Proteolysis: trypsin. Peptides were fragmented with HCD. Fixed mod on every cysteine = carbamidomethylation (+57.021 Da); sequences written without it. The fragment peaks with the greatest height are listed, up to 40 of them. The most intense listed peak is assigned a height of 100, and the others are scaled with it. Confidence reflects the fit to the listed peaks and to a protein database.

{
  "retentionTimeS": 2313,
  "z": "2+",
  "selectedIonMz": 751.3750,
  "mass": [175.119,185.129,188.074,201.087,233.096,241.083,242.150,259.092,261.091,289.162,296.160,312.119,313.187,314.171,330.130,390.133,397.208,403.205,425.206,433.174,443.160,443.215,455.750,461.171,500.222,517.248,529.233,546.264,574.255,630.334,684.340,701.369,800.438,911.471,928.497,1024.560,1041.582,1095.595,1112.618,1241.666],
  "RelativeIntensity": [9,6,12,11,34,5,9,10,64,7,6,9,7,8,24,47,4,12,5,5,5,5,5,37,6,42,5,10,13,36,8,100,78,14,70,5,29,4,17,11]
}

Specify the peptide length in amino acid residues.
Residue count: 13.

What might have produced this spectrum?
MEEALQVAINNNR
Match confidence: near certain
Not ruled out: none in contention

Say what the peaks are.
  175.119 y(1)
  289.162 y(2)
  403.205 y(3)
  517.248 y(4)
  630.334 y(5)
  701.369 y(6)
  800.438 y(7)
  928.497 y(8)
  1041.582 y(9)
  1112.618 y(10)
  1241.666 y(11)
  261.091 b(2)
  390.133 b(3)
  461.171 b(4)
  574.255 b(5)
  500.222 y(4)-NH3
  684.340 y(6)-NH3
  911.471 y(8)-NH3
  1024.560 y(9)-NH3
  1095.595 y(10)-NH3
  443.160 b(4)-H2O
  233.096 a(2)
  433.174 a(4)
  546.264 a(5)
  185.129 int(AL)
  201.087 int(EA)
  241.083 int(EE-H2O)
  242.150 int(LQ)
  259.092 int(EE)
  296.160 int(EAL-H2O)
  312.119 int(EEA-H2O)
  313.187 int(ALQ)
  314.171 int(EAL)
  330.130 int(EEA)
  443.215 int(EEAL)

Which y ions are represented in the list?
y1, y2, y3, y4, y5, y6, y7, y8, y9, y10 and y11.

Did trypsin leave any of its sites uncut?
None were missed.

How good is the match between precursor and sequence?
A theoretical m/z of 751.3750 puts the error at 0.0 ppm.

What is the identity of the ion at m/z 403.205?
The peak at m/z 403.205 is assigned to y(3), which represents the last 3 residues (NNR), charge 1+.